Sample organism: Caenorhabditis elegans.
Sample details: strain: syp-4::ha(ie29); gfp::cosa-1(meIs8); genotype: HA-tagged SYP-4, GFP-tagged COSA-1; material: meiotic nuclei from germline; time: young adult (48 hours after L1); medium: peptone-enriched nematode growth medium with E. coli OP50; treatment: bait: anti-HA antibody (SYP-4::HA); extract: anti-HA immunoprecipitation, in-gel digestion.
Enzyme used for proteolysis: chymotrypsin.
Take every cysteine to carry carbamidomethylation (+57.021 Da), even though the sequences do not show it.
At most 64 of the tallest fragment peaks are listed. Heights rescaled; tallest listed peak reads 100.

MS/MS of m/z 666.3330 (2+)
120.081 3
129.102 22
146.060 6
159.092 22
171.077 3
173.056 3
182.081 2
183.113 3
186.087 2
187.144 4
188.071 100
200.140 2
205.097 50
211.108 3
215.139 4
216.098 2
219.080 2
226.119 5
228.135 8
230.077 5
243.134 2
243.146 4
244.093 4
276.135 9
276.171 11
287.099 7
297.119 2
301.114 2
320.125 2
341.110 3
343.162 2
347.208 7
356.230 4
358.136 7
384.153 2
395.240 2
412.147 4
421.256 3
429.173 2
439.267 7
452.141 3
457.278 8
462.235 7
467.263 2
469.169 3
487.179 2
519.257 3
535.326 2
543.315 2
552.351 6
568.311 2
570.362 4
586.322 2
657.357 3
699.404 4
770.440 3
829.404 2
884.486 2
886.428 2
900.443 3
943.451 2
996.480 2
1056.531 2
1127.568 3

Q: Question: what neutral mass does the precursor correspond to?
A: 1330.651 Da. Working: subtract the proton mass 1.00728 from the m/z, then multiply by 2.

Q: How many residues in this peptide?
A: 12 amino acid residues.

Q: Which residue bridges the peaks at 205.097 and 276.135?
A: With a residue mass of 71.037, alanine (A) matches the gap of 71.038.

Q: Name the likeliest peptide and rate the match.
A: LNKTIEANDGAW
Assignment confidence: 99%

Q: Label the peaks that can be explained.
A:
159.09	imm(W)
200.14	a2
205.10	y1
211.11	b2-NH3
228.14	b2
244.09	int(DGA)
276.14	y2
287.10	int(NDG)
301.11	int(AND)
356.23	b3
358.14	int(ANDG)
439.27	b4-H2O
457.28	b4
552.35	b5-H2O
570.36	b5
699.40	b6
770.44	b7
884.49	b8
1056.53	b10
1127.57	b11